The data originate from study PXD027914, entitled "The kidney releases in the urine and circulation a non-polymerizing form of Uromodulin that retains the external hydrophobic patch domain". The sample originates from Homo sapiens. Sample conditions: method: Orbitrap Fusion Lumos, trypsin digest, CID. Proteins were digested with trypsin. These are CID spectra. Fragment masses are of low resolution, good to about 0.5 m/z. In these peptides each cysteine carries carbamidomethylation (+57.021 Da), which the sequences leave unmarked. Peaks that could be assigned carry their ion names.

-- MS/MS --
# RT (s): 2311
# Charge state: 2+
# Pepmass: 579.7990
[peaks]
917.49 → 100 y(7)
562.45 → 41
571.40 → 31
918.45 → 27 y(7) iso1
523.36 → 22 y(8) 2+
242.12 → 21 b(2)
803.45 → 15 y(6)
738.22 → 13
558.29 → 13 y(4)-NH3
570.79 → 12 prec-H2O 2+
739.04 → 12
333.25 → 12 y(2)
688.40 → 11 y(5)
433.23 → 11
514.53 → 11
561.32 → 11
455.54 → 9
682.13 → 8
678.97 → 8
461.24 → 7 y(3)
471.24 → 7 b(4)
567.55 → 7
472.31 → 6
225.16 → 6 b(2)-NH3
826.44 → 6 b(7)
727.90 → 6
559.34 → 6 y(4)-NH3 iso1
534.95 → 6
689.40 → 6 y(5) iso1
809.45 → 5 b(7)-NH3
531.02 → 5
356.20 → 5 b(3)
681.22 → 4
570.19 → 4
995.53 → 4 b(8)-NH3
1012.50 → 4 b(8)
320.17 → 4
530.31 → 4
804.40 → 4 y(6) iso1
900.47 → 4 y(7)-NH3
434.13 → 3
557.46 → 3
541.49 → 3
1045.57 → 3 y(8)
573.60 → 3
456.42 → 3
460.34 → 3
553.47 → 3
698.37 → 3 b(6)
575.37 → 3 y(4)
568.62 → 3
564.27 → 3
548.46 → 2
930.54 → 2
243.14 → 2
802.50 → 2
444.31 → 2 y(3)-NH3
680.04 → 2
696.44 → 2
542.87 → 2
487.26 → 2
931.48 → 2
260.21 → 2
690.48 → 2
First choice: IQNDLNQWK, 99%
PTMs: none; Share of listed intensity explained: 55%; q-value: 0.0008; From protein: Desmoplakin (DSP, P15924); Position in protein: 1860-1868; Taxon: Homo sapiens; Measured neutral mass: 1157.583 Da; Peptide ends: one end was not made by the enzyme; Order taken from the database: none